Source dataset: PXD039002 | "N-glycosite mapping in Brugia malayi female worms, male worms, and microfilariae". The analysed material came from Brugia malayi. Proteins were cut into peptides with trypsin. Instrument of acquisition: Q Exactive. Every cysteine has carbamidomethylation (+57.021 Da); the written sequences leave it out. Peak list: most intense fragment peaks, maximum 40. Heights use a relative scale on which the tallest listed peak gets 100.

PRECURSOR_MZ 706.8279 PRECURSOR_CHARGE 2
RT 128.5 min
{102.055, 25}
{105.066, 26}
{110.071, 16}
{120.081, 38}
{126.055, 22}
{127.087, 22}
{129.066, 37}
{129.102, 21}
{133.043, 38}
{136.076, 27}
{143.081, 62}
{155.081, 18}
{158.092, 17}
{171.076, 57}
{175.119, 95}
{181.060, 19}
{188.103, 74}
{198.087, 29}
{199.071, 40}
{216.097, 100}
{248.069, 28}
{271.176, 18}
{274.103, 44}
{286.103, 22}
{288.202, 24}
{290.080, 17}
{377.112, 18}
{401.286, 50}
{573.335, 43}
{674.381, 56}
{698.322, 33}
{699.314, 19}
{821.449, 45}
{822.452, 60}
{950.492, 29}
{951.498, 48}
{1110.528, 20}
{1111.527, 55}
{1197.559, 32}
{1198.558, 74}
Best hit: NTSCEFTGDILR, probability 0.99
Mods: only the fixed ones | Formula: C58H93N17O22S | Precursor error: +0.8 ppm | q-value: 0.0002 | Protein match: Vacuolar proton pump subunit B (Bma-vha-12, A0A0K0IZ72) | Residues: 92-103 | Organism: Brugia malayi
Fragment assignments:
ion	m/z
imm(E)	102.055
imm(F)	120.081
imm(C(cam))	133.043
y1-NH3	158.092
y1	175.119
a2	188.103
b2-H2O	198.087
b2-NH3	199.071
b2	216.097
internal SC	248.069
y2-NH3	271.176
internal TGD	274.103
b3-NH3	286.103
y2	288.202
internal CE	290.080
internal SCE	377.112
y3	401.286
y5	573.335
y6	674.381
y7	821.449
y8	950.492
y9	1110.528
y10	1197.559